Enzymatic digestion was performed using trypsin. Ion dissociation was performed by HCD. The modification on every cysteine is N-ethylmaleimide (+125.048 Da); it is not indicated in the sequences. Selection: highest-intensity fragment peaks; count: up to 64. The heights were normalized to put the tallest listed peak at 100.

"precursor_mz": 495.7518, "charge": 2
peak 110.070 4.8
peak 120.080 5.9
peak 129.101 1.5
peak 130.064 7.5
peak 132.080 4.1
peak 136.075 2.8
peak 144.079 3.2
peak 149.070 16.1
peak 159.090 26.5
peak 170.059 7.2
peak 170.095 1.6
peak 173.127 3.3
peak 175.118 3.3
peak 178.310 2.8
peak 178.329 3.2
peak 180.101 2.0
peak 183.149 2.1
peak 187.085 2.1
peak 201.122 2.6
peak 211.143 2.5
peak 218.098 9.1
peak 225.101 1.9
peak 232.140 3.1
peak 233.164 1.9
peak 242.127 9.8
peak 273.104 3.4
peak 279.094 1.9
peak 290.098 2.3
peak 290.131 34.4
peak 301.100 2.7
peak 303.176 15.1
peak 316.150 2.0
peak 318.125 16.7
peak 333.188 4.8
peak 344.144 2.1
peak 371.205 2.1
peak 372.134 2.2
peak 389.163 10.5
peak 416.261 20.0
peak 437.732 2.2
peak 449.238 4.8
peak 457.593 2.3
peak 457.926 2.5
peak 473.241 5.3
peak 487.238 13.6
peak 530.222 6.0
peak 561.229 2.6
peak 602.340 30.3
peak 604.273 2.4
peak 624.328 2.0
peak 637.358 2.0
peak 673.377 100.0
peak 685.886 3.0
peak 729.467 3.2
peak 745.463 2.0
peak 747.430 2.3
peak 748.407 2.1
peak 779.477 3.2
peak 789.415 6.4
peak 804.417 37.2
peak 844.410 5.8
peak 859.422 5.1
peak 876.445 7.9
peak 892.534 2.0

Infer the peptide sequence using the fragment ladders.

The precursor has m/z 495.7518 and charge 2+, which gives a neutral mass of 989.489 Da.

Reading the y ions from the C-terminus, with water plus a proton (19.018) as the start:
y1 175.118: +156.100 = R
y2 232.140: +57.022 = G
y3 303.176: +71.036 = A
y4 416.261: +113.085 = L/I
y5 602.340: +186.079 = W
y6 673.377: +71.037 = A
y7 804.417: +131.040 = M
MH+ - last y ion: 186.08 = W

Here is the b series, read from the N-terminus and starting from a proton (1.007):
b2 318.125: +317.118 = a gap, perhaps M + W
b3 389.163: +71.038 = A

The matching sequence is WMAWLAGR, which has a calculated mass of 989.491 Da. The mass differences alone cannot distinguish L from I.

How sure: very high, 99%
Fragment annotation:
- 159.090: immonium W
- 175.118: y1
- 232.140: y2
- 290.131: a2
- 303.176: y3
- 318.125: b2
- 371.205: internal AWL
- 389.163: b3
- 416.261: y4
- 487.238: precursor-NH3 2+
- 602.340: y5
- 673.377: y6
- 804.417: y7